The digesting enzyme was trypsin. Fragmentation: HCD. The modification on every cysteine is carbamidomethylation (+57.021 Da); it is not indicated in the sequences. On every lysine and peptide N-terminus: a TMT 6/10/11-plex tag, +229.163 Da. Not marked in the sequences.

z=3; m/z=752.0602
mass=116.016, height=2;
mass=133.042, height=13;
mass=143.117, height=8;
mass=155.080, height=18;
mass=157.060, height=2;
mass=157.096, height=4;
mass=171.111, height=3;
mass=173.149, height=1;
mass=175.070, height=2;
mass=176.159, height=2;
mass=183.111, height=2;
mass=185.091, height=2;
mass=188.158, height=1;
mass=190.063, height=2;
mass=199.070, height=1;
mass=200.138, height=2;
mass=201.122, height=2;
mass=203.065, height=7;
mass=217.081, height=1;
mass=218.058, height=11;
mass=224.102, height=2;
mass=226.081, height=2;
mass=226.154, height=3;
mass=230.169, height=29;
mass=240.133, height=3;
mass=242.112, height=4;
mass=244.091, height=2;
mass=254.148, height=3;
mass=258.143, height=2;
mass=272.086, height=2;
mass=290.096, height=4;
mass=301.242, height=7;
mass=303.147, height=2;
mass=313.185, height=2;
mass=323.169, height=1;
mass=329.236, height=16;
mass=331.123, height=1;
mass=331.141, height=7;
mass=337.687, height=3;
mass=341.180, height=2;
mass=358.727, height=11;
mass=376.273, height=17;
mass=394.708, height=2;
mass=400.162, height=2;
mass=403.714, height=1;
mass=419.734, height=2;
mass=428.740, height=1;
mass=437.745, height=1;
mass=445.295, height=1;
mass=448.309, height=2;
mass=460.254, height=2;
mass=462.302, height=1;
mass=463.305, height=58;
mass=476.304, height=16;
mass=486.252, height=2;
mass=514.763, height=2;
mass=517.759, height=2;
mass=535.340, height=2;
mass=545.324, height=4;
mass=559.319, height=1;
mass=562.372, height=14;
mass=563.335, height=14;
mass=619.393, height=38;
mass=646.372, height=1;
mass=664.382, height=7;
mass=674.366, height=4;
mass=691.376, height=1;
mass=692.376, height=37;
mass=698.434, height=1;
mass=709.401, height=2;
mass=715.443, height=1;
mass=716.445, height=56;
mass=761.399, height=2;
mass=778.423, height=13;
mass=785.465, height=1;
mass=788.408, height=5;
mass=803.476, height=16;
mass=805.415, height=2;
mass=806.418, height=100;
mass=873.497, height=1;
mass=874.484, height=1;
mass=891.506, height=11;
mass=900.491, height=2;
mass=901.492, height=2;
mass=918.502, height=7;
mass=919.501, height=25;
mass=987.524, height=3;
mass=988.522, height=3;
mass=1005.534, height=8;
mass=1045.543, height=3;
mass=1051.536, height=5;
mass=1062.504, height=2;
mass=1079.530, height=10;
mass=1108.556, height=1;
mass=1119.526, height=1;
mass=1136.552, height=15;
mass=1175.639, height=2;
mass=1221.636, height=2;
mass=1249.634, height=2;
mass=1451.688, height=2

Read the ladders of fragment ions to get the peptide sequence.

The neutral mass of the precursor (m/z 752.0602, 3+) is 2253.159 Da.

Reading from the C-terminal end, the y series starts at water plus a proton (19.018):
y1 376.273: +357.255 = K(+229.16)
y2 463.305: +87.032 = S
y3 562.372: +99.067 = V
y4 619.393: +57.021 = G
y5 716.445: +97.052 = P
y6 803.476: +87.031 = S
y7 918.502: +115.026 = D
y8 1005.534: +87.032 = S
y10 1175.639: +170.105 = a gap, perhaps A + V, or G + L/I
End of the y ladder to MH+: 1078.53 = residues not identified by this step

b ions, from the N-terminus, starting at a proton (1.007):
b1 329.236: +328.229 = V with the terminal +229.16
b2 476.304: +147.068 = F
b3 563.335: +87.031 = S
b4 692.376: +129.041 = E
b5 806.418: +114.042 = N
b6 919.501: +113.083 = L/I
b7 1079.530: +160.029 = C(+57.02)
b8 1136.552: +57.022 = G
b9 1249.634: +113.082 = L/I
b11 1451.688: +202.054 = a gap, perhaps D + S

The spectrum is assigned to VFSENICGLSDSPGVSK, calculated mass 2253.172 Da. The mass differences alone cannot distinguish L from I.

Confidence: 0.99
Ions assigned: 133.042 [imm. C(cam)], 143.117 [internal GL-CO], 155.080 [internal PG], 157.096 [internal GV], 171.111 [internal GL], 175.070 [internal SD-CO], 183.111 [internal LS-H2O], 185.091 [internal SP], 190.063 [internal CG-CO], 199.070 [internal SE-H2O], 201.122 [internal LS], 203.065 [internal SD], 217.081 [internal SE], 218.058 [internal CG], 224.102 [internal SPG-H2O], 226.081 [internal EN-H2O], 230.169 [intact tag], 240.133 [internal GLS-H2O], 242.112 [internal SPG], 244.091 [internal EN], 254.148 [internal PGV], 258.143 [internal GLS], 272.086 [internal SDS-H2O], 290.096 [internal SDS], 301.242 [a1+], 329.236 [b1+], 331.123 [internal SEN], 331.141 [internal ICG], 341.180 [internal SPGV], 358.727 [y5++], 376.273 [y1+], 445.295 [y2-H2O+], 448.309 [a2+], 463.305 [y2+], 476.304 [b2+], 535.340 [a3+], 545.324 [b3-H2O+], 562.372 [y3+], 563.335 [b3+], 619.393 [y4+], 664.382 [a4+], 674.366 [b4-H2O+], 692.376 [b4+], 698.434 [y5-H2O+], 716.445 [y5+], 778.423 [a5+], 785.465 [y6-H2O+], 788.408 [b5-H2O+], 803.476 [y6+], 806.418 [b5+], 891.506 [a6+], 900.491 [y7-H2O+], 901.492 [b6-H2O+], 918.502 [y7+], 919.501 [b6+], 987.524 [y8-H2O+], 988.522 [y8-H2O+ M+1], 1005.534 [y8+], 1051.536 [a7+], 1062.504 [b7-NH3+], 1079.530 [b7+], 1108.556 [a8+], 1119.526 [b8-NH3+], 1136.552 [b8+], 1175.639 [y10+], 1221.636 [a9+], 1249.634 [b9+], 1451.688 [b11+]